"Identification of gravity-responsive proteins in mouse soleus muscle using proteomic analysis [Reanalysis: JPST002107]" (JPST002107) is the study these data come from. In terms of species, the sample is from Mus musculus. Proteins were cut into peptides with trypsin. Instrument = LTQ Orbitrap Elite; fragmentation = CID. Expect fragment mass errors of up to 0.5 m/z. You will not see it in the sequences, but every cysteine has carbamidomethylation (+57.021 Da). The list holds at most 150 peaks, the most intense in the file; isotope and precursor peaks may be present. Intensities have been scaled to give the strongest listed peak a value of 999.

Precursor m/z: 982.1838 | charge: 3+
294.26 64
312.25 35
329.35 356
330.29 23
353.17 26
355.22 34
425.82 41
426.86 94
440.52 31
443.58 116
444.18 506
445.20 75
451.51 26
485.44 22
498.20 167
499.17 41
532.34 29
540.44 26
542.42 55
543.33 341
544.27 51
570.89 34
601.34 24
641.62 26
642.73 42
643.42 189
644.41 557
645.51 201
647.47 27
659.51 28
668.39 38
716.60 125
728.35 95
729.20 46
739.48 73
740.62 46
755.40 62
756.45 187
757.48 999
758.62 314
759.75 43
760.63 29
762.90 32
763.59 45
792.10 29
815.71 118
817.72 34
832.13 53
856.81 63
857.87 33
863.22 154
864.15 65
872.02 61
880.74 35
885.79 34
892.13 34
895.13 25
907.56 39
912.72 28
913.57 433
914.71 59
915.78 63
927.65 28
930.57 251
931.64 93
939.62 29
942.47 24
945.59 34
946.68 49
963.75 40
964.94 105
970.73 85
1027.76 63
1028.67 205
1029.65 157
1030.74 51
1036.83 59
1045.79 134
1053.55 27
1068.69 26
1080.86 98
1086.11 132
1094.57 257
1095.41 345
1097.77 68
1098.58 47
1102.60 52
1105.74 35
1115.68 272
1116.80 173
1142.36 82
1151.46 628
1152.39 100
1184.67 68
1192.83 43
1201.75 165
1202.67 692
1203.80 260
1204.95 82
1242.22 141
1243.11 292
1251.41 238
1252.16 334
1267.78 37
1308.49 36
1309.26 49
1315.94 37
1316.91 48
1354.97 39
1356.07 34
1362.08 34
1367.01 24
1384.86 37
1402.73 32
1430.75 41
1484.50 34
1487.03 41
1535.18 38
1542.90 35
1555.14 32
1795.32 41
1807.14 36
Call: YRIPADVDPLTITSSLSSDGVLTVN[+0.9840]GPR
Posterior probability: 0.90
Error: +3.6 ppm; Explained intensity: 61%; Bonds covered: 15 of 27; Protein: Alpha-crystallin B chain (Cryab, P23927); Position in protein: 122-149; Protein's organism: Mus musculus; Observed mass: 2943.530 Da
Marked peaks: 329.35: y3 | 444.18: y4 | 543.33: y5 | 644.41: y6 | 757.48: y7 | 913.57: y9 | 1028.67: y10 | 1115.68: y11 | 1202.67: y12 | 1402.73: y14 | 601.34: b5 | 930.57: b8 | 570.89: b10++ | 728.35: b13++ | 1542.90: b14 | 815.71: b15++ | 872.02: b16++ | 1094.57: b21++ | 1151.46: b22++ | 1201.75: b23++ | 1251.41: b24++ | 312.25: y3-NH3 | 739.48: y7-H2O | 1184.67: y12-H2O | 863.22: b16-H2O++ | 1142.36: b22-H2O++ | 1242.22: b24-H2O++ | 445.20: y4 13C | 544.27: y5 13C | 645.51: y6 13C | 740.62: y7-H2O 13C | 758.62: y7 13C | 914.71: y9 13C | 931.64: b8 13C | 1029.65: y10 13C | 1116.80: y11 13C | 1203.80: y12 13C